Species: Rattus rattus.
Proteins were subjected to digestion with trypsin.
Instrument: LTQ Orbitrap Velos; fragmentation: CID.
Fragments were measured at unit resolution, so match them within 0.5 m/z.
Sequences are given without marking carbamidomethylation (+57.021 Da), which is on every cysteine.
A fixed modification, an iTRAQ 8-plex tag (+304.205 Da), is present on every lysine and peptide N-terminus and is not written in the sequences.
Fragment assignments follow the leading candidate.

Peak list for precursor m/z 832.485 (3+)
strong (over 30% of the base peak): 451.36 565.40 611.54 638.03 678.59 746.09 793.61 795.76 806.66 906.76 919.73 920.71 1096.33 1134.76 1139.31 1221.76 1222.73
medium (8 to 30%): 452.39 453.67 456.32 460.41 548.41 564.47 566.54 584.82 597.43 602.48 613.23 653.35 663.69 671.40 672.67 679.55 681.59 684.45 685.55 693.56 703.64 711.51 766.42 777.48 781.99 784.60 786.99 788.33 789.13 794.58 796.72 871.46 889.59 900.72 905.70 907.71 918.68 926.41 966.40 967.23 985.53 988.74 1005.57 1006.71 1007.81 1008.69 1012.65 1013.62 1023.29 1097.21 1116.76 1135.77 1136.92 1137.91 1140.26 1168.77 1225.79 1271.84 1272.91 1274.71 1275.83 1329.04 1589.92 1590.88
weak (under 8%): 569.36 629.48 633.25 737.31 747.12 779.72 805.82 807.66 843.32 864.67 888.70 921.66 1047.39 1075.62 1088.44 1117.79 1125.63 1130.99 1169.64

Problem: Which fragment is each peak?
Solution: 451.36 -> y1; 678.59 -> y3; 793.61 -> y4; 906.76 -> y5; 1005.57 -> y6; 1274.71 -> y9; 638.03 -> y9++; 681.59 -> y10++; 693.56 -> b3; 806.66 -> b4; 919.73 -> b5; 1006.71 -> b6; 1134.76 -> b7; 1221.76 -> b8; 611.54 -> b8++; 1589.92 -> b12; 795.76 -> b12++; 888.70 -> y5-H2O; 889.59 -> y5-NH3; 1116.76 -> b7-H2O; 843.32 -> b13-H2O++; 900.72 -> b14-H2O++; 565.40 -> y2 or b2; 966.40 -> y15++ or b15++; 988.74 -> b6-H2O or y6-NH3; 679.55 -> y3 13C; 794.58 -> y4 13C; 807.66 -> b4 13C; 907.71 -> y5 13C; 920.71 -> b5 13C; 1007.81 -> b6 13C; 1135.77 -> b7 13C; 1222.73 -> b8 13C; 1275.83 -> y9 13C

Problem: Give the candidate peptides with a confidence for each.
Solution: {"FIQLLSQSPDGVLDLNK": "near certain, 99%"}